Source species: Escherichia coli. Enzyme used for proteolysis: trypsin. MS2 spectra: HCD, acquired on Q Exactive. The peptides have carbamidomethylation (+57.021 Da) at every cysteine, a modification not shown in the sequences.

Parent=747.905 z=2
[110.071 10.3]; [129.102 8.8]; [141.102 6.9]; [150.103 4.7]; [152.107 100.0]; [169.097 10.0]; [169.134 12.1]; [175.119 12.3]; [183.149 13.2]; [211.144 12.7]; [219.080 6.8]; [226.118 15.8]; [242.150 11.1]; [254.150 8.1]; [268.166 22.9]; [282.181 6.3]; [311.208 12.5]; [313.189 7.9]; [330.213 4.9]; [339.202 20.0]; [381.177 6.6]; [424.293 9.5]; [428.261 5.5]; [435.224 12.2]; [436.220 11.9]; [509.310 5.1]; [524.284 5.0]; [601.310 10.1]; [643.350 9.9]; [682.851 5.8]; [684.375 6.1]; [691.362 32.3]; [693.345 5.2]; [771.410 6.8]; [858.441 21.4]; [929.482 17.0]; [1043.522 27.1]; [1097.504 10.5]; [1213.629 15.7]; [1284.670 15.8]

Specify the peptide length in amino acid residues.
14 residues long.

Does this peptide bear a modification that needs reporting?
Yes. Present: crotonylation on K13.

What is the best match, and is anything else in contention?
LPAGLNASQSQGK[Crotonyl]R (confidence 0.99)

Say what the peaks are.
141.102  PA-CO internal
169.097  PA internal
175.119  y1+
183.149  a2+
211.144  b2+
226.118  PAG internal
242.150  AGL internal
254.150  GK[Crotonyl] internal
282.181  b3+
311.208  a4+
339.202  b4+
428.261  y3+
524.284  PAGLNA internal
643.350  y5+
682.851  y13-NH3++
691.362  y13++
771.410  y6+
858.441  y7+
929.482  y8+
1043.522  y9+
1213.629  y11+
1284.670  y12+

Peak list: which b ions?
b2, b3 and b4.